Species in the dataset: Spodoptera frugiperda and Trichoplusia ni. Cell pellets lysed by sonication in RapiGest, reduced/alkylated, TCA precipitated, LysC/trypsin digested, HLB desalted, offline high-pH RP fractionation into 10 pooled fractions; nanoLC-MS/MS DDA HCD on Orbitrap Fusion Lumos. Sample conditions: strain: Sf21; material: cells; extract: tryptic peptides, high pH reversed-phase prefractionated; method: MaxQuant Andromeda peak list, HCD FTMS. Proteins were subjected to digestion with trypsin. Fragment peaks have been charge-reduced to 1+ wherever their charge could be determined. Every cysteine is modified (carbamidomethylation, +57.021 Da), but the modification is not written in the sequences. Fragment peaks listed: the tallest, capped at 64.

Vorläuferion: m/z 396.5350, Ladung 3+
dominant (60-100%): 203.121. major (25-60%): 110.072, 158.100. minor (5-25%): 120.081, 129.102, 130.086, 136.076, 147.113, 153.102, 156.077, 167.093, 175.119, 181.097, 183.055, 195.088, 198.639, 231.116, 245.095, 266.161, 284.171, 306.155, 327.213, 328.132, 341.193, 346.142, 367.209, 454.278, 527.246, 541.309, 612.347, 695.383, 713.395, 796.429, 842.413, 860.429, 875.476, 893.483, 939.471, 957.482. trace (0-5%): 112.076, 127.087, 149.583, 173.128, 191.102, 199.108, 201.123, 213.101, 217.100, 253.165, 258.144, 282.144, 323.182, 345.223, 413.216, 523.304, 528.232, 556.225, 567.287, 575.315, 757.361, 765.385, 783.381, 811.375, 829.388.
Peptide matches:
  MVPM(ox)TASLGHK	0.99
Modifications: oxidation on M4
Calculated monoisotopic mass: 1186.5839 Da
Share of listed intensity explained: 67%
Bond coverage: 9 of 10
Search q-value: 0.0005
From protein: Aldo-keto reductase family 1 member B1-like isoform X1 (LOC118278850, A0A9R0DHP9)
Taxon: Spodoptera frugiperda
Neutral mass: 1186.583 Da
Order not fixed by the main ion series: M1-V2
Peak annotations: 110.072: imm H, 129.102: y1-H2O, 130.086: y1-NH3, 147.113: y1, 167.093: internal-GH-CO, 173.128: internal-SL-CO, 195.088: internal-GH, 201.123: internal-SL, 203.121: a2, 217.100: internal-PM(ox)-CO, 231.116: b2, 245.095: internal-PM(ox), 258.144: internal-SLG, 266.161: y2-H2O, 284.171: y2, 323.182: y3-H2O, 328.132: internal-PM(ox)T-H2O, 341.193: y3, 346.142: internal-PM(ox)T, 454.278: y4, 541.309: y5, 612.347: y6, 695.383: y7-H2O, 713.395: y7, 796.429: y8-CH4SO, 829.388: b8-H2O, 842.413: y8-H2O, 860.429: y8, 893.483: y9-CH4SO, 939.471: y9-H2O, 957.482: y9